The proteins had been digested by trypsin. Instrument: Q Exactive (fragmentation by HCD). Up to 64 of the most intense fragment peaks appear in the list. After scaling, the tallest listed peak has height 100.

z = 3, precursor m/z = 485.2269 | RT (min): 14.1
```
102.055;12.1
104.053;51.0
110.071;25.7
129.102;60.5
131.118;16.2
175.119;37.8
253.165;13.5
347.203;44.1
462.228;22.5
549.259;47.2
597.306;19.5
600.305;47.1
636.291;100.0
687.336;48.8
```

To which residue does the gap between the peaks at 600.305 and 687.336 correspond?
Gap: 87.031 | Match: serine (S) | Residue mass: 87.032

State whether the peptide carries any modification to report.
None.

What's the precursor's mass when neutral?
1452.659 Da. Working: subtract the proton mass 1.00728 from the m/z, then multiply by 3.

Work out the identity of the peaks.
104.05: imm(M), 175.12: y1+, 253.17: b2-NH3+, 347.20: y3+, 462.23: y4+, 549.26: y5+, 600.31: b5+, 636.29: y6+, 687.34: b6+

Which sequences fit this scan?
LRSQDSMSSDTAR
P(correct): 99%

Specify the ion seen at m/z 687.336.
The signal at m/z 687.336 corresponds to b6+, namely the first 6 residues (LRSQDS), charge 1+.

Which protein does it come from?
DNA replication licensing factor MCM3 (MCM3, P25205), residues 597 to 609.

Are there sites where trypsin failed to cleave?
1 found, after R2.